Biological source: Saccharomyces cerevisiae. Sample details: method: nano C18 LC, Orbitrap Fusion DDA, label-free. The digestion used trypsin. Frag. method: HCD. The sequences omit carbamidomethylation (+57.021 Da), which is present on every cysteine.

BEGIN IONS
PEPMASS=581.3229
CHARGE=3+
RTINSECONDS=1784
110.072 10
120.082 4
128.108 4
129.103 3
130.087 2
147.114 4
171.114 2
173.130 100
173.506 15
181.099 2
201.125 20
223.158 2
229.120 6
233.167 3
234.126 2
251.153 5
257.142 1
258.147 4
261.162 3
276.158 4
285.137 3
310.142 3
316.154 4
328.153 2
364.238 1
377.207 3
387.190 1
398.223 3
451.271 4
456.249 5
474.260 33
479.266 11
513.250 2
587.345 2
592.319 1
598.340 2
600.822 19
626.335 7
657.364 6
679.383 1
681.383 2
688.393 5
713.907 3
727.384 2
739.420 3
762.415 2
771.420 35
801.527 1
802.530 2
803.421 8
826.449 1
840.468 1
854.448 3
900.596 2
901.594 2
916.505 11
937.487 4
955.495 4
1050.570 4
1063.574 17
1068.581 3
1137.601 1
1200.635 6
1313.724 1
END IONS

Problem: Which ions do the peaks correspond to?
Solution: y(1) at 147.114, y(2) at 276.158, y(3) at 377.207, y(4) at 474.260, y(5) at 587.345, y(6) at 688.393, y(7) at 803.421, y(8) at 916.505, y(9) at 1063.574, y(10) at 1200.635, y(10)(2+) at 600.822, y(11) at 1313.724, y(11)(2+) at 657.364, y(12)(2+) at 713.907, y(13)(2+) at 771.420, b(2) at 201.125, b(3) at 316.154, b(6) at 679.383, b(7) at 826.449, y(1)-H2O at 129.103, y(1)-NH3 at 130.087, y(2)-H2O at 258.147, y(4)-H2O at 456.249, y(4)-NH3(2+) at 229.120, y(13)-H2O(2+) at 762.415, b(10)-H2O at 1137.601, a(2) at 173.130, LH-CO internal at 223.158, FI-CO internal at 233.167, LH internal at 251.153, HF-CO internal at 257.142, FI internal at 261.162, HF internal at 285.137, PTE-H2O internal at 310.142, PTE internal at 328.153, ILH internal at 364.238, LHF internal at 398.223, DILH internal at 479.266, HFID internal at 513.250, H immonium at 110.072, F immonium at 120.082

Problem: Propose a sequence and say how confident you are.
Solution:
#1 SIDILHFIDTLPTEK - very strong, 99%